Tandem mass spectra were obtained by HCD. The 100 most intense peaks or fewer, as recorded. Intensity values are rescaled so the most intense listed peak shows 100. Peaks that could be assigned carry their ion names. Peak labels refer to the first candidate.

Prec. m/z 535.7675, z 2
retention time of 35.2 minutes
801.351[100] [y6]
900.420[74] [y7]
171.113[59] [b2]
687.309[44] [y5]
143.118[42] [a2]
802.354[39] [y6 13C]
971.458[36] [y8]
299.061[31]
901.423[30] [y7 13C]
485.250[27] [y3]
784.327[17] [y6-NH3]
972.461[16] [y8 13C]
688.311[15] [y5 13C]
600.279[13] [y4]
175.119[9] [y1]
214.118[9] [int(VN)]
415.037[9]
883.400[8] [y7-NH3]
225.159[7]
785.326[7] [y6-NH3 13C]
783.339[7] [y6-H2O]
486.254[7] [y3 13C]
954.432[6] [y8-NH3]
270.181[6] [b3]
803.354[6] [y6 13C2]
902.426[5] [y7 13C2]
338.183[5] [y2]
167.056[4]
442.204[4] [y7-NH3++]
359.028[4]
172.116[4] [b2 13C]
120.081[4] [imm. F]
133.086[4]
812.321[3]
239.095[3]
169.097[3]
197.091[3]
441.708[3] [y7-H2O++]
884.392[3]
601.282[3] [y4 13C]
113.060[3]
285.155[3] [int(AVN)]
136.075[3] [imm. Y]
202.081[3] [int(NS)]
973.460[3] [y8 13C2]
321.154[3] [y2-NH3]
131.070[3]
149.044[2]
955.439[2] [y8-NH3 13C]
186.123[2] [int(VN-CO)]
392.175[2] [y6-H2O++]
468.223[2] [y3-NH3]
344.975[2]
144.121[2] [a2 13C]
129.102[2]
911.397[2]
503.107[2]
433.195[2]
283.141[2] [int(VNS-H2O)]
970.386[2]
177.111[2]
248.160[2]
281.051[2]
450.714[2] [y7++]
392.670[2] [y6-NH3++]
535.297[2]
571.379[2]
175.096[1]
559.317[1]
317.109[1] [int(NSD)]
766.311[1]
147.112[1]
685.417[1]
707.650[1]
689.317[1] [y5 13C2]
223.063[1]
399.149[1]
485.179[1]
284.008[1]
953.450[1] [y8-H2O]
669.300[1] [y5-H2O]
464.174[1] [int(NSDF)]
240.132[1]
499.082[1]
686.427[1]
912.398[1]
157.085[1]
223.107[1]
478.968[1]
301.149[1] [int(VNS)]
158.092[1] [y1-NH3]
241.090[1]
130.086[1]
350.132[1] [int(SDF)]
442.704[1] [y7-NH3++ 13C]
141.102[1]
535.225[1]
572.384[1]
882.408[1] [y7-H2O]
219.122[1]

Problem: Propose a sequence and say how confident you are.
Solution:
1. VAVNSDFYR (0.99)